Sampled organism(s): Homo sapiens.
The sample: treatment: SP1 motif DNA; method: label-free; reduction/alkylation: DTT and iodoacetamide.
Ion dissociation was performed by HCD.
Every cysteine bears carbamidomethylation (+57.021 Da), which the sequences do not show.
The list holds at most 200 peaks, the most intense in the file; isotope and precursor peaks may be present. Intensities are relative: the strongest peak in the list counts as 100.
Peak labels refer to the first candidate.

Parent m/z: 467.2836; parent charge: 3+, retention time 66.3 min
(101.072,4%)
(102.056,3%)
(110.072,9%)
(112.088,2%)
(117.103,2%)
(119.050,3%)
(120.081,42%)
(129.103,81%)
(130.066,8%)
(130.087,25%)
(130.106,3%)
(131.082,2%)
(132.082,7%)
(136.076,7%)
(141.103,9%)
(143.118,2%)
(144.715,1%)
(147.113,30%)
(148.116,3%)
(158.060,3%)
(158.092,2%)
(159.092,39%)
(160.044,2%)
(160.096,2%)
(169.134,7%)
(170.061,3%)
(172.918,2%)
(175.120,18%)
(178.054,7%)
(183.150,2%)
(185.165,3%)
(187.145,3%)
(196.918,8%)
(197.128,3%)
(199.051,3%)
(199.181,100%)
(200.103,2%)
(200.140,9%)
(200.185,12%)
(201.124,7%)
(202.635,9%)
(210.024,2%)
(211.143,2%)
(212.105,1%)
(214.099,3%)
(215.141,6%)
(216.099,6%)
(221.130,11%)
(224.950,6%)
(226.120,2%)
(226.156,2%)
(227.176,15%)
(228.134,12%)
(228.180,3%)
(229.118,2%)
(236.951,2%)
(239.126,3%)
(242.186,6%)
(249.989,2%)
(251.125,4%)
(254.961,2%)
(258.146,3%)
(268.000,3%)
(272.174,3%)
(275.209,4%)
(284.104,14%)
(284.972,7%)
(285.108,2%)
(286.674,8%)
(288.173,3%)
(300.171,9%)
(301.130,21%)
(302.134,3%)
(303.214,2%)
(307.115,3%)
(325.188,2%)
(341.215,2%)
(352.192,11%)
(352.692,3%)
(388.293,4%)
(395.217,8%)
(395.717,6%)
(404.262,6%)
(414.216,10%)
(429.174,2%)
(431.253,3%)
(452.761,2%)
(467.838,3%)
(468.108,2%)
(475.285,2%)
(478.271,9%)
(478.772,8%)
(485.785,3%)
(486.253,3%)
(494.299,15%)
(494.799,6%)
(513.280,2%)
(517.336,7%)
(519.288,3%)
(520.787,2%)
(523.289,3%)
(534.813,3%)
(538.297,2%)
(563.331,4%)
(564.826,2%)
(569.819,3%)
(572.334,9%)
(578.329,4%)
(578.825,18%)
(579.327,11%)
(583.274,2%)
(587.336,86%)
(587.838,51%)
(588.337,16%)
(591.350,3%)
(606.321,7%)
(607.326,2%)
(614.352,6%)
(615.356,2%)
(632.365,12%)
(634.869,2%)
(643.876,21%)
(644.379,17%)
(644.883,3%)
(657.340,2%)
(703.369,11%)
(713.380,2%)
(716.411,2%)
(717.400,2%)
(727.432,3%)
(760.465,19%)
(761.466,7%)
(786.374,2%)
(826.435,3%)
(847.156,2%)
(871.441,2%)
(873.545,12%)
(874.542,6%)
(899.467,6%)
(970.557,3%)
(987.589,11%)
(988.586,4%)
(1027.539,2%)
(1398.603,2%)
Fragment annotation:
147.113  y_1+ +K
275.209  y_2+ +K
388.293  y_3+ +L
517.336  y_4+ +E
632.365  y_5+ +D
760.465  y_6+ +K
873.545  y_7+ +I
987.589  y_8+ +N
494.299  y_8++
587.336  y_9++ +W
643.876  y_10++ +I
227.176  b_2+ +LI
129.103  y_1-H2O+
130.087  y_1-NH3+
614.352  y_5-H2O+
970.557  y_8-NH3+
485.785  y_8-NH3++
578.329  y_9-H2O++
578.825  y_9-NH3++
634.869  y_10-H2O++
199.181  a_2+
200.140  NI-CO internal
228.134  NI internal
242.186  IK internal
300.171  IW internal
301.130  WN internal
414.216  IWN internal
102.056  immonium E
159.092  immonium W
130.106  y_1-H2O+ M+1
148.116  y_1+ M+1
160.096  immonium W M+1
200.185  a_2+ M+1
228.180  b_2+ M+1
302.134  WN internal M+1
494.799  y_8++ M+1
579.327  y_9-NH3++ M+1
587.838  y_9++ M+1
588.337  y_9++ M+2
615.356  y_5-H2O+ M+1
644.379  y_10++ M+1
644.883  y_10++ M+2
761.466  y_6+ M+1
874.542  y_7+ M+1
988.586  y_8+ M+1
Candidates:
1. LIWNIKDELKK, 99%
Mods: none
Chemical formula: C66H110N16O17
Intensity explained: 62%
Source protein: Poly [ADP-ribose] polymerase 1 (PARP1, P09874)
Protein's organism: Homo sapiens
Neutral mass: 1398.829 Da